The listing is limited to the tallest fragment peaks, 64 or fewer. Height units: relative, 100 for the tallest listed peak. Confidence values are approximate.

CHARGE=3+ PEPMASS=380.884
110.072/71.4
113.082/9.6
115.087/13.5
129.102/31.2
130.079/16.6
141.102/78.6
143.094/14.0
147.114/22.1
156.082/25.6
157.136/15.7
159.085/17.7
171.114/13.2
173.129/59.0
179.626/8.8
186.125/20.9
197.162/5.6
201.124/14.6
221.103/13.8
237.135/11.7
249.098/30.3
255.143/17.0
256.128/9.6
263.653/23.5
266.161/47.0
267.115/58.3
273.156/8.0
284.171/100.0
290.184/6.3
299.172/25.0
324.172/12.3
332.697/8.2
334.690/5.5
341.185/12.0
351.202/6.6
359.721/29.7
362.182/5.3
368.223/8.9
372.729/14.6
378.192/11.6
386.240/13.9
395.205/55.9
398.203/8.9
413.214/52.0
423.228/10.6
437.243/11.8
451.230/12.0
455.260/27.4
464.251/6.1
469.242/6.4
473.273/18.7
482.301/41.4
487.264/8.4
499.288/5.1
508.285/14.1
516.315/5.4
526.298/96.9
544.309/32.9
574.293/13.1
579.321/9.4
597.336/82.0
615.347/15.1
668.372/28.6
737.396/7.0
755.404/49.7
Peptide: K(cam)SISAALEHK
P(correct): 0.60
Other candidates: (cam)-KSISAALEHK [0.25]
Localization is not certain.
Neutral mass: 1139.630 Da
What each peak is (best match): 110.072 (imm H), 129.102 (y1-H2O), 147.114 (y1), 173.129 (internal SI-CO), 201.124 (internal SI), 255.143 (b2-H2O), 256.128 (b2-NH3), 263.653 (y4++), 266.161 (y2-H2O), 273.156 (b2), 284.171 (y2), 299.172 (y5++), 334.690 (y6++), 386.240 (b3), 395.205 (y3-H2O), 413.214 (y3), 451.230 (internal ALEH), 455.260 (b4-H2O), 473.273 (b4), 508.285 (y4-H2O), 516.315 (a5), 526.298 (y4), 544.309 (b5), 579.321 (y5-H2O), 597.336 (y5), 615.347 (b6), 668.372 (y6), 737.396 (y7-H2O), 755.404 (y7)

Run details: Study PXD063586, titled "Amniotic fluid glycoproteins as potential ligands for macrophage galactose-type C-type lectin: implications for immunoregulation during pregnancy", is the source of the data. The sample is from Homo sapiens. The study tests whether human amniotic fluid glycoproteins bind the macrophage galactose-type C-type lectin (MGL, CLEC10A), a possible immunoregulatory route during pregnancy. Amniotic fluid proteins were isolated by MGL pull-down and by the GalNAc-binding lectins WFL and VVL, and identified by LC-MS/MS. MGL-isolated proteins were also separated by gel into fractions. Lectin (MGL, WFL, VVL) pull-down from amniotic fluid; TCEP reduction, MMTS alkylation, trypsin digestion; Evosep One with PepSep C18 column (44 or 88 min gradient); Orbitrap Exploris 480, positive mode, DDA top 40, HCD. Conditions of this sample: material: amniotic fluid. Protease for the digest: trypsin. These spectra were measured on Orbitrap Exploris 480.